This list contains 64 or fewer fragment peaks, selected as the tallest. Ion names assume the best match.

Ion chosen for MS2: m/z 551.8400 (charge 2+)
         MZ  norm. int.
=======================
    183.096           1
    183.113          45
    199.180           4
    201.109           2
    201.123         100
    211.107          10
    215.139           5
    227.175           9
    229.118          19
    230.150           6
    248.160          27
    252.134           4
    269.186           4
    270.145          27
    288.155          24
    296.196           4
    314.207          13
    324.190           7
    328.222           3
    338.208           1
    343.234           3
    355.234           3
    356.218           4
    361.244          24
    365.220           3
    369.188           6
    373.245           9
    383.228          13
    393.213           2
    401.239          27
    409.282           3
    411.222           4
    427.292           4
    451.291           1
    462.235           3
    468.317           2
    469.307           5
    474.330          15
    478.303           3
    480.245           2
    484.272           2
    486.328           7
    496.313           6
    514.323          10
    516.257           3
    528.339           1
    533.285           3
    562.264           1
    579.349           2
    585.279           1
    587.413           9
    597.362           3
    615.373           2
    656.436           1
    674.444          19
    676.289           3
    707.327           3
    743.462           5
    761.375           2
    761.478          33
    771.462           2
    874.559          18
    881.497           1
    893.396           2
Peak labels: y2 248.160, y3 361.244, y4 474.330, y5 587.413, y6 674.444, y7 761.478, y8 874.559, b2 229.118, y2-18 230.150, y3-18 343.234, y6-18 656.436, y7-18 743.462, b2-18 211.107, b3-18 324.190, b4-18 411.222, a2 201.123, a3 314.207, int LL-28 199.180, int LT 215.139, int LL 227.175, int LSS-18 270.145, int LSS 288.155, int LLT 328.222, int LSSL 401.239, int SLLL 427.292
Rank 1: EVLSSLLLTK, 0.99
Modified residues: none
Molecular formula: C50H91N11O16
Theoretical neutral mass: 1101.6645 Da
Explained intensity: 70%
Protein match: EF-hand domain-containing protein (LMXM_36_1450, E9ASR5)
Organism: Leishmania mexicana
Residues the ladder does not order: E1-V2, T9-K10

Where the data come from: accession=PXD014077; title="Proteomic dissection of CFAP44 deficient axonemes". This sample is of Leishmania mexicana MHOM/GT/2001/U1103 origin. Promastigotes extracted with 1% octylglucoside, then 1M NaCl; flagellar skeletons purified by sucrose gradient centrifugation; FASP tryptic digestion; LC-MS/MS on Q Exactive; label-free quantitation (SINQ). The sample: strain: MHOM/GT/2001/U1103 Cas9 T7; material: flagellar skeletons (axonemes) of promastigotes; genotype: parental (Cas9 T7); extract: detergent- and salt-insoluble flagellar skeleton fraction. The digestion used trypsin. Which instrument and fragmentation? Q Exactive and HCD.